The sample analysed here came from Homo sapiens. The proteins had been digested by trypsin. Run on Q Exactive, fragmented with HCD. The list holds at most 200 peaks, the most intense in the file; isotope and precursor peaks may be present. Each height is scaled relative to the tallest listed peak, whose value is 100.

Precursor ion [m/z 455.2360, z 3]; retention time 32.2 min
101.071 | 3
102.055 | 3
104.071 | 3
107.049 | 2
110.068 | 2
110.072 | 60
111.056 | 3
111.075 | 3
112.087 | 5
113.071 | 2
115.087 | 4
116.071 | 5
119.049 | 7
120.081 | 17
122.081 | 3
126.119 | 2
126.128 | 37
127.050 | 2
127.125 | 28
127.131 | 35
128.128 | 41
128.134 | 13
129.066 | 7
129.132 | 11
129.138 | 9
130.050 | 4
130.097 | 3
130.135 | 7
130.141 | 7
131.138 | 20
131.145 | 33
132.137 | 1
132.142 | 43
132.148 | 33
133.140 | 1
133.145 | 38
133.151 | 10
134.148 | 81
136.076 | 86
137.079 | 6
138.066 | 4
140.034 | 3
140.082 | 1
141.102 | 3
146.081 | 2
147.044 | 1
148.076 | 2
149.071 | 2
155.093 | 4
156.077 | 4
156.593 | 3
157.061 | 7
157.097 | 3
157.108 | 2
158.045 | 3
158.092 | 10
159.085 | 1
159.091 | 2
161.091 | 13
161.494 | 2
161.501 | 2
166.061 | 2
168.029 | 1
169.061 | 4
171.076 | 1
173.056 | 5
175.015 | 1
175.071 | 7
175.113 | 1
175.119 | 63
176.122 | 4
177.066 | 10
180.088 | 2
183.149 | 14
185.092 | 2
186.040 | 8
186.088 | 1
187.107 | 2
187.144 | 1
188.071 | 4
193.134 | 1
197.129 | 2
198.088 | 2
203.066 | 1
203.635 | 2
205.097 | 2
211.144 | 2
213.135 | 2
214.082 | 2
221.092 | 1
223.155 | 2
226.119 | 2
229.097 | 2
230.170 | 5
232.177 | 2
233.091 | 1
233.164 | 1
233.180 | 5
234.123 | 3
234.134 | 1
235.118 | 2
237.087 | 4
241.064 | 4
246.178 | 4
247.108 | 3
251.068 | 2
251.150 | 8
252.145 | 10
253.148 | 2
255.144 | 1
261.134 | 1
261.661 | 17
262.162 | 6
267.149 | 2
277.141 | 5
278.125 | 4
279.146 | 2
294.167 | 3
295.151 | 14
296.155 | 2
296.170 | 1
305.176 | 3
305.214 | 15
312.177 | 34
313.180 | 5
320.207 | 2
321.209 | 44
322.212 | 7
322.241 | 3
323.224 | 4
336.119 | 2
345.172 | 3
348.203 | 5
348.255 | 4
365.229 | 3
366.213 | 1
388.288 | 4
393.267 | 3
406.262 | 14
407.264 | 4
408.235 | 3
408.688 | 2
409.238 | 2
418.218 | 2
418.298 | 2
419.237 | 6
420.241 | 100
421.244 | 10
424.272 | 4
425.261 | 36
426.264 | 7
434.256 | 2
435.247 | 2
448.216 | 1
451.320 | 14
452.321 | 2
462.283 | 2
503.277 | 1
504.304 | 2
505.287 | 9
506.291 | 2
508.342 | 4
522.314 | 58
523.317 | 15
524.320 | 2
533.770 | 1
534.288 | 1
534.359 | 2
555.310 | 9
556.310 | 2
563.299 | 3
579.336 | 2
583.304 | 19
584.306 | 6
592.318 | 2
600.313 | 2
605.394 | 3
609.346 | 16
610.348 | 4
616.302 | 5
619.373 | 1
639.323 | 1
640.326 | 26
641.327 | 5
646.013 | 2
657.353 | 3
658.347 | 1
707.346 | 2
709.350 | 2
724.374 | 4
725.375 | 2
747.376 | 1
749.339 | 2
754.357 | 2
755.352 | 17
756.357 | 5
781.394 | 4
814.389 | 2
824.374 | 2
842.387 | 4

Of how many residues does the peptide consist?
The peptide has 9 residues.

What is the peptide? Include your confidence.
[+304.2071]-DYGN[+0.9840]SPLHR
Conf.: confident, 99%
Other contenders: none

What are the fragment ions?
110.072 imm. H
111.075 imm. H isotope
112.087 imm. R-NH3
126.119 reporter ion
126.128 reporter ion
127.125 reporter ion
127.131 reporter ion
128.128 reporter ion
128.134 reporter ion
129.132 reporter ion
129.138 reporter ion
130.135 reporter ion
130.141 reporter ion
131.138 reporter ion
131.145 reporter ion
132.137 reporter ion
132.142 reporter ion
132.148 reporter ion
133.140 reporter ion
133.145 reporter ion
133.151 reporter ion
134.148 reporter ion
136.076 imm. Y
137.079 imm. Y isotope
156.593 y2 2+
157.097 SP-CO internal
157.108 y1-H2O
158.092 y1-NH3
173.056 GN[+0.9840] internal
175.071 N[+0.9840]S-CO internal
175.119 y1
176.122 y1 isotope
183.149 PL-CO internal
185.092 SP internal
203.066 N[+0.9840]S internal
211.144 PL internal
213.135 y3 2+
221.092 YG internal
223.155 LH-CO internal
251.150 LH internal
261.134 y7 3+
261.661 y4 2+
262.162 y4 2+ isotope
294.167 y2-H2O
295.151 y2-NH3
296.155 y2-NH3 isotope
296.170 y5-H2O 2+
305.176 y5 2+
305.214 tag ion
312.177 y2
313.180 y2 isotope
336.119 YGN[+0.9840] internal
348.203 PLH internal
408.235 y3-NH3
409.238 y3-NH3 isotope
420.241 b1
421.244 b1 isotope
425.261 y3
426.264 y3 isotope
504.304 y4-H2O
505.287 y4-NH3
506.291 y4-NH3 isotope
522.314 y4
523.317 y4 isotope
524.320 y4 2nd isotope
555.310 a2
556.310 a2 isotope
583.304 b2
584.306 b2 isotope
592.318 y5-NH3
609.346 y5
610.348 y5 isotope
640.326 b3
641.327 b3 isotope
707.346 y6-NH3
724.374 y6
725.375 y6 isotope
755.352 b4
756.357 b4 isotope
781.394 y7
814.389 a5
824.374 b5-H2O
842.387 b5